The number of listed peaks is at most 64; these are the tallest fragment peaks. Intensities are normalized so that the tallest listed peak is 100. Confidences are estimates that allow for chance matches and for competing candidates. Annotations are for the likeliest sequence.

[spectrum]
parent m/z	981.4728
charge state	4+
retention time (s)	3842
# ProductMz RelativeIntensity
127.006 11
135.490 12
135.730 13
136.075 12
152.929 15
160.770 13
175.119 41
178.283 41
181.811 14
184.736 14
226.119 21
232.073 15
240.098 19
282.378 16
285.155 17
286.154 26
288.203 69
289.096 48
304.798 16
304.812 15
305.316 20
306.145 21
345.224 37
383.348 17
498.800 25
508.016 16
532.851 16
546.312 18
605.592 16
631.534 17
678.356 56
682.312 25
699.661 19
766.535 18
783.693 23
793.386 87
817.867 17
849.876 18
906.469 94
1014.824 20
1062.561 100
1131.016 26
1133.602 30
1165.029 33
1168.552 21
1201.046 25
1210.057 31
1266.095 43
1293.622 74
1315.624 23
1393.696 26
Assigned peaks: 175.119 y1; 345.224 y3; 678.356 y6; 793.386 y7; 906.469 y8; 1062.561 y10; 1133.602 y11; 1293.622 y12; 286.154 b2; 699.661 b20^3; 1266.095 b24^2; 1315.624 b25^2; 1165.029 b22-H2O^2; 1201.046 b23-NH3^2; 232.073 int. C(cam)A; 289.096 int. C(cam)AG; 136.075 imm(Y)
Sequence: VWQQQGGKAPAM(ox)M(ox)AGHSLGEYSALVC(cam)AGVIDFADAVR
Conf.: high, 90%
Molecular formula: C170H264N48O53S3; Calculated mass: 3921.8600 Da; Error: +0.5 ppm; Intensity explained: 52%; Backbone bonds with an ion: 11 of 36; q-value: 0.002; Protein match: Malonyl CoA-acyl carrier protein transacylase (fabD, P0AAI9); Residues whose order the peaks leave open: V1-W2, Q3-E20, Y21-L24, G28-V29, F32-D34, A35-V36

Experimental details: Species of origin: Escherichia coli. Experimental condition: material: Fanconi anaemia monoubiquitin ligase complex; extract: SCX fractionation; fraction: SCX 16. The digestion used trypsin. Acquisition was done on Q Exactive.